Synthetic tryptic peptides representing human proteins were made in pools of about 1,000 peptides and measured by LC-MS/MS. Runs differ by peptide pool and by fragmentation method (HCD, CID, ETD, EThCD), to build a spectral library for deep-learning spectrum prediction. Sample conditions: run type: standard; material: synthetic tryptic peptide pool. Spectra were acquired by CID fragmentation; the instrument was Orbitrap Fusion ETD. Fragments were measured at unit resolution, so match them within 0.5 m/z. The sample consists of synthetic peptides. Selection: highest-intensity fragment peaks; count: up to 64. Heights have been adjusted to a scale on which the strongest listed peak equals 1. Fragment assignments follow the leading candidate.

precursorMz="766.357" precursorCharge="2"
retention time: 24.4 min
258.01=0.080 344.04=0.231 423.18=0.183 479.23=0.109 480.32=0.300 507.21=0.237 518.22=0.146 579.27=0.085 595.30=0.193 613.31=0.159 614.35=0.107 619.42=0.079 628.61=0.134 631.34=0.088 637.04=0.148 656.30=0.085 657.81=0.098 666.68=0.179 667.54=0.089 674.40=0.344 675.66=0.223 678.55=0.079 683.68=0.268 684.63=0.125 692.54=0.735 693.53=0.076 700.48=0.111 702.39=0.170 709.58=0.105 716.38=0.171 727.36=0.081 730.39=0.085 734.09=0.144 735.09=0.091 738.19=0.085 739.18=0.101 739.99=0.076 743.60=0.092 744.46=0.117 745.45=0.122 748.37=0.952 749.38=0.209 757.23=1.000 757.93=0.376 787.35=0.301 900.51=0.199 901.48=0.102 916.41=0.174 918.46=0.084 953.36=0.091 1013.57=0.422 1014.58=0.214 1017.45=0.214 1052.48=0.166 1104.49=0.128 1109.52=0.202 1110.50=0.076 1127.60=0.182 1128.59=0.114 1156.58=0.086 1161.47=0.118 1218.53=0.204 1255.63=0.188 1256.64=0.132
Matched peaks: 423.18 = y4+ | 480.32 = y5+ | 579.27 = y6+ | 674.40 = y14++ | 716.38 = y7+ | 727.36 = b8-H2O+ | 745.45 = b8+ | 757.23 = p-H2O++ | 787.35 = y8+ | 916.41 = y9+ | 953.36 = b10+ | 1017.45 = y10+ | 1052.48 = b11+ | 1104.49 = y11+ | 1109.52 = b12+ | 1110.50 = b12+ isotope | 1161.47 = y12+ | 1218.53 = y13+
Best candidate: LAEGGSTEAHVGPGSY - 99%
Molecular formula: C65H98N18O25
Theoretical neutral mass: 1530.6951 Da
Intensity explained: 33%
Backbone bonds with an ion: 11 of 15
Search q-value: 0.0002
Measured neutral mass: 1530.699 Da
Termini: one end was not made by the enzyme